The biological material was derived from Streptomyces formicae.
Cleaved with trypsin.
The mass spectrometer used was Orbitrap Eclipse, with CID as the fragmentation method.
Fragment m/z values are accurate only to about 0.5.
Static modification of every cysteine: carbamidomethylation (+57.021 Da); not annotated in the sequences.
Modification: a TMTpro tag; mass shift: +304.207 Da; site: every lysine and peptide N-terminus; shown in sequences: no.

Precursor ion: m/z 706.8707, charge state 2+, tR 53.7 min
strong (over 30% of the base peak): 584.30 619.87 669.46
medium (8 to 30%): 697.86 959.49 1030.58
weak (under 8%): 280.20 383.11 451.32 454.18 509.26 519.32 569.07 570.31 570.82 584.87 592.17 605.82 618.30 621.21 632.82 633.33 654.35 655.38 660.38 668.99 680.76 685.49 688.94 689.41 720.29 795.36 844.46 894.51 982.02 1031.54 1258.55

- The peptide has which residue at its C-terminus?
  Residue: glycine (G).

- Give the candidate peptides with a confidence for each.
  #1 VDVPEDAHAVG | very high

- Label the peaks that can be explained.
  454.18 [y5+], 519.32 [b2+], 584.30 [b8++], 618.30 [b3+], 619.87 [b9++], 669.46 [b10++], 697.86 [parent-H2O++], 795.36 [y8+], 844.46 [b5+], 894.51 [y9+], 959.49 [b6+], 1030.58 [b7+], 1031.54 [b7+ isotope]

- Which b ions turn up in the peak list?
  b2, b3, b5, b6, b7, b8, b9 and b10.

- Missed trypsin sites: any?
  No.